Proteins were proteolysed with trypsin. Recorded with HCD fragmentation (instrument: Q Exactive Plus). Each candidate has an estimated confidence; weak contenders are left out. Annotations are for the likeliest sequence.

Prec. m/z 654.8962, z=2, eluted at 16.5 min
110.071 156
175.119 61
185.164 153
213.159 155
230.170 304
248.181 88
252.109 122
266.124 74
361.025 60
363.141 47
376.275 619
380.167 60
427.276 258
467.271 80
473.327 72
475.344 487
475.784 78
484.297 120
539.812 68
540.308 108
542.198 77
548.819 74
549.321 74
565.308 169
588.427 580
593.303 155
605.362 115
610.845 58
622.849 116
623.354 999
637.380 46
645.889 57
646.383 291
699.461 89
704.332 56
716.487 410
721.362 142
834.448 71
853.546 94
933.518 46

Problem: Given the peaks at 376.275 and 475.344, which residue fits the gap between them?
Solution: The step is 99.069; valine (V) has residue mass 99.068 and matches it.

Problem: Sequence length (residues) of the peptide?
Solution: Residues: 9.

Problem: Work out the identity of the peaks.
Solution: [(110.071, "immonium H"), (185.164, "a2"), (213.159, "b2"), (230.170, "intact tag"), (252.109, "internal NH"), (266.124, "internal HQ"), (376.275, "y1"), (380.167, "internal NHQ"), (427.276, "y5 2+"), (475.344, "y2"), (475.784, "y6-NH3 2+"), (484.297, "y6 2+"), (539.812, "y7-H2O 2+"), (540.308, "y7-NH3 2+"), (548.819, "y7 2+"), (549.321, "y7 2+ 13C"), (565.308, "a5"), (588.427, "y3"), (593.303, "b5"), (605.362, "y8 2+"), (645.889, "prec-H2O 2+"), (646.383, "prec-NH3 2+"), (699.461, "y4-NH3"), (704.332, "b6-NH3"), (716.487, "y4"), (721.362, "b6"), (834.448, "b7"), (853.546, "y5"), (933.518, "b8")]

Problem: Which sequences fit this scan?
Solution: {"VLENHQLVK[+229.1629]": "99%"}